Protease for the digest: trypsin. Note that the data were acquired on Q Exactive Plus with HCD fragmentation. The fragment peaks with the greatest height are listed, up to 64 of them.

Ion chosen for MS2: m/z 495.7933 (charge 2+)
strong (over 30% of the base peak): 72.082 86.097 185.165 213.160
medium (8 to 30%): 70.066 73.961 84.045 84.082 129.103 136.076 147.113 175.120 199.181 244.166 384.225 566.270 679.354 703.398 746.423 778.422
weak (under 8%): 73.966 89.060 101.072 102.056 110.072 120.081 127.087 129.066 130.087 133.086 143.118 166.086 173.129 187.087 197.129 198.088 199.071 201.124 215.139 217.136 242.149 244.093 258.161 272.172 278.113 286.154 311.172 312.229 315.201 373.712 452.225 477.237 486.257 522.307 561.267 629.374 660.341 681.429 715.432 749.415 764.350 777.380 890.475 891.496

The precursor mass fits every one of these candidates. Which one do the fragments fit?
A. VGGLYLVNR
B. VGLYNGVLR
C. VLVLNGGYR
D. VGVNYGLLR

Answer: C
Number of matched b and y ions: 2 for A, 2 for B, 8 for C and 2 for D.

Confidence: secure
Annotated peaks: 175.12 (y1) | 452.23 (y4) | 566.27 (y5) | 679.35 (y6) | 778.42 (y7) | 891.50 (y8) | 213.16 (b2) | 312.23 (b3) | 185.17 (a2) | 278.11 (GGY internal) | 384.23 (VLNG internal) | 72.08 (immonium V) | 86.10 (immonium L/I) | 136.08 (immonium Y)